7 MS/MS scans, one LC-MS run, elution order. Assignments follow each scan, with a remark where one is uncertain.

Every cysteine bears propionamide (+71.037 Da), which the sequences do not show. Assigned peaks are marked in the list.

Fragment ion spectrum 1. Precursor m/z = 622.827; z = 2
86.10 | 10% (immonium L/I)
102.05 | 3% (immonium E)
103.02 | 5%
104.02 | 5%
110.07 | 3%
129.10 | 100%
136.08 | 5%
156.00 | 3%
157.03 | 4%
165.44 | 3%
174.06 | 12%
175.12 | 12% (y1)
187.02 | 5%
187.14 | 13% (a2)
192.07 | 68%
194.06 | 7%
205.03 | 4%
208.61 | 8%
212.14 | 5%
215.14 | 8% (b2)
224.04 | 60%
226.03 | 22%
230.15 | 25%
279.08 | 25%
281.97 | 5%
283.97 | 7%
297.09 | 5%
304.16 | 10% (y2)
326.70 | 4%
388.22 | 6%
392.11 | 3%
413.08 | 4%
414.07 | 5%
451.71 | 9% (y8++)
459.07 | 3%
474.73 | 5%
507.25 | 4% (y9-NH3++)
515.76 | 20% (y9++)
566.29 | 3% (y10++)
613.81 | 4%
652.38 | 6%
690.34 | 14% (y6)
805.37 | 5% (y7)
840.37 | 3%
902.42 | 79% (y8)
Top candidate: ITKPDGTVEER, probability 99%
Modifications: none
Share of listed intensity explained: 31%
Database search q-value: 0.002
Order not shown by the fragments: G6-E9

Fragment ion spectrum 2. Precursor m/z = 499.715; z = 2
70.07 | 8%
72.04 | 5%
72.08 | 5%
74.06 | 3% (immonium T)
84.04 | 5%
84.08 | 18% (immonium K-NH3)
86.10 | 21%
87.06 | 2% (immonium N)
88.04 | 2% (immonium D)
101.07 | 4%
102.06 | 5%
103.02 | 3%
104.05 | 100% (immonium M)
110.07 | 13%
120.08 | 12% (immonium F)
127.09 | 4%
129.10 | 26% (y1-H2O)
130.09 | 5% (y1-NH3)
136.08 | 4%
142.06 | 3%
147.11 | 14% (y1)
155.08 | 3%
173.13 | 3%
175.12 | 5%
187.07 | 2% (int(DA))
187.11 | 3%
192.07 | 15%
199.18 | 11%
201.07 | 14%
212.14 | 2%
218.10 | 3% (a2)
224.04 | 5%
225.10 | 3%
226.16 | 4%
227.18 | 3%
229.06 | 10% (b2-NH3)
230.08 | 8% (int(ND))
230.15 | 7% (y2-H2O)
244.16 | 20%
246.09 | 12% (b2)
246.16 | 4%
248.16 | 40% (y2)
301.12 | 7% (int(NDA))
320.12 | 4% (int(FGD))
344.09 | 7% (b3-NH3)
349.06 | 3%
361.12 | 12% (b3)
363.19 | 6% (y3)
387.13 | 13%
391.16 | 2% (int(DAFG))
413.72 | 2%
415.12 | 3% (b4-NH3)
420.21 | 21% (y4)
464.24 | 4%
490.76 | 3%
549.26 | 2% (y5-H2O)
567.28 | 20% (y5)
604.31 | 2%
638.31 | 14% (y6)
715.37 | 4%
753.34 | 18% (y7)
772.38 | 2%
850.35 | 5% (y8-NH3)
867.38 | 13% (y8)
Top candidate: MNDAFGDTK, probability 99%
Modifications: none
Share of listed intensity explained: 66%
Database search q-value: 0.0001
Order not shown by the fragments: none

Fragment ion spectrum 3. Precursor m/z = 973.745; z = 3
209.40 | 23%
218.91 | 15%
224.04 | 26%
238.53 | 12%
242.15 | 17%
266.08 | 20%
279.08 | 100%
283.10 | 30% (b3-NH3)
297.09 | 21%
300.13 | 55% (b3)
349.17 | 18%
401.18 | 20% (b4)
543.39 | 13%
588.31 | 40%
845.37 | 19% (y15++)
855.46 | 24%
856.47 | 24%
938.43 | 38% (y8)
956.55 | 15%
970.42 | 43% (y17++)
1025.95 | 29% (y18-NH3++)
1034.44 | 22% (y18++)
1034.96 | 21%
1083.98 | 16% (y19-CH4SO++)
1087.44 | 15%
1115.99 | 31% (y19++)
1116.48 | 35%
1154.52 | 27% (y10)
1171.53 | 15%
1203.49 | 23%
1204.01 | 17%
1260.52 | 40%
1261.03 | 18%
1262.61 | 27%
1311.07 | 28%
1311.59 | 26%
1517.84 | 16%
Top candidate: NGQTNCYQSYSTM(+15.99)SITDCRETGSSK, probability 90%
Modifications: oxidation on M13
Share of listed intensity explained: 34%
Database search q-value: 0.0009
Order not shown by the fragments: N1-Q3, N5-C6, S9-Y10, S11-I15, T16-D17, C18-K25

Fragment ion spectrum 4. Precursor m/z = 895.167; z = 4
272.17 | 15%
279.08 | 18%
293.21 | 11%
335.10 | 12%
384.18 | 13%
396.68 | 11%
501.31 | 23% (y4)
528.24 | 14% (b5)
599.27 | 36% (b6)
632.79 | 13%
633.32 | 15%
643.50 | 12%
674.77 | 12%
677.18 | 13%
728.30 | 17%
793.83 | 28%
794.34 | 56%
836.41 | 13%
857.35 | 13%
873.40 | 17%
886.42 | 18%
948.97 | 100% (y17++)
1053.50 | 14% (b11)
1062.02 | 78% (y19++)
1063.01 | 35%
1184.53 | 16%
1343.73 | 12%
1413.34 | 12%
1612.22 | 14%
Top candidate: APETEAPASQAGTDEPEPEGTAVQVQENQDTRPK, probability 60%

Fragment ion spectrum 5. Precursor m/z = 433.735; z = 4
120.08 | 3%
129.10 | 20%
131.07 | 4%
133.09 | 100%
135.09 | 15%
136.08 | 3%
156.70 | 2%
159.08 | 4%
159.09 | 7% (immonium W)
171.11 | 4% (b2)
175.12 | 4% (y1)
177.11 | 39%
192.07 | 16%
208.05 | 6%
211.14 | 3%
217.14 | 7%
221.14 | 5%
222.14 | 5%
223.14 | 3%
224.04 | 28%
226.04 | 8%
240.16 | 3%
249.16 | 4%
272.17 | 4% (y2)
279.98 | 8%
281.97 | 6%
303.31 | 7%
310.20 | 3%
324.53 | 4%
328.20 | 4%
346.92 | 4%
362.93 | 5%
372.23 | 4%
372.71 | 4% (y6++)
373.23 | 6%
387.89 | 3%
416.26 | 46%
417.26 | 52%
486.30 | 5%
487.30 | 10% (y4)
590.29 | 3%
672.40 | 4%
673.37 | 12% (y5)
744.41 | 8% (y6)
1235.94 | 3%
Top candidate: LGLKETQSMAWSKPR, probability 90%
Modifications: none
Share of listed intensity explained: 11%
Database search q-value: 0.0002
Order not shown by the fragments: L1-G2, L3-M9, S12-K13

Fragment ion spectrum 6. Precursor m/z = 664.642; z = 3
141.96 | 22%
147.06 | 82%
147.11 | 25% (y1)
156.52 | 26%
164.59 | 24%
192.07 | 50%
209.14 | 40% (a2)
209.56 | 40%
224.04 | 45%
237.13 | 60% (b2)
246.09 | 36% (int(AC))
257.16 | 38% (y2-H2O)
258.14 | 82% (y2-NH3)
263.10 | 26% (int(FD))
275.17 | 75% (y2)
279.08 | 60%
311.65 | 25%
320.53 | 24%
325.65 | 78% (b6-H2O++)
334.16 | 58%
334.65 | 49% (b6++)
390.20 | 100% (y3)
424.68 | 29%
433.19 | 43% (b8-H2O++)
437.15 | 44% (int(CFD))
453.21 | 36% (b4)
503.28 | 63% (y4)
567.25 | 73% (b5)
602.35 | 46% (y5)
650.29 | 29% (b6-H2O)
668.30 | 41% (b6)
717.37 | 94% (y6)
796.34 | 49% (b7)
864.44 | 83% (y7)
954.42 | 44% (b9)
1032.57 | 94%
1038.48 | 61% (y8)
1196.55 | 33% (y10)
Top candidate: HVDTNTQSACFDVIDQK, probability 99%
Modifications: only the fixed ones
Share of listed intensity explained: 70%
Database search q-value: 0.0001
Order not shown by the fragments: H1-V2, D3-T4, S8-A9

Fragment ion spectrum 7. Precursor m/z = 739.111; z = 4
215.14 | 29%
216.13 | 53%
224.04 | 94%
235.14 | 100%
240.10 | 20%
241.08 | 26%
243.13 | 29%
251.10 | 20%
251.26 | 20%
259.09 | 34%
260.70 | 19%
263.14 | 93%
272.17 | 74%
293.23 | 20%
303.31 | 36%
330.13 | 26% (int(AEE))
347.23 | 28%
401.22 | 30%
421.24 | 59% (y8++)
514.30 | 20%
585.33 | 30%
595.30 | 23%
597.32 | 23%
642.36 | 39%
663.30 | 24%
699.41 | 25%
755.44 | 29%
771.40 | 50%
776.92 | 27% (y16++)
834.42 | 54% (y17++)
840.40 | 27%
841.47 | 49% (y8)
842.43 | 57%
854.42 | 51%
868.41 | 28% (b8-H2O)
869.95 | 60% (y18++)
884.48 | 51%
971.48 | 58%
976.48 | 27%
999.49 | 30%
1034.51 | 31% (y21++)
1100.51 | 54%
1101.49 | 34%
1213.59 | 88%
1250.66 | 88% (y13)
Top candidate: EGEEQSLLAEEADSSKPGPSAPDVAAQLK, probability 60%
Probable co-eluting peptide: YVLEEAEQLEPR, charge 2, m/z 738.37; its peaks: 263.14: b2 | 272.17: y2 | 842.43: y7 | 971.48: y8 | 1100.51: y9 | 1213.59: y10

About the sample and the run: The sample was taken from Mus musculus. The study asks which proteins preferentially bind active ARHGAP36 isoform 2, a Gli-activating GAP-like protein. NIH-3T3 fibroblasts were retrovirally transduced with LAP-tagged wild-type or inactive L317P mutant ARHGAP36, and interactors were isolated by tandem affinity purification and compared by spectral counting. Sample conditions: strain: NIH-3T3; material: fibroblast cells; treatment: retroviral transduction of ARHGAP36-LAP; time: 24 hours after transduction; medium: DMEM with 10% calf serum; extract: LAP tandem affinity purification (anti-GFP and S-protein beads), on-bead digest. The protease here was trypsin.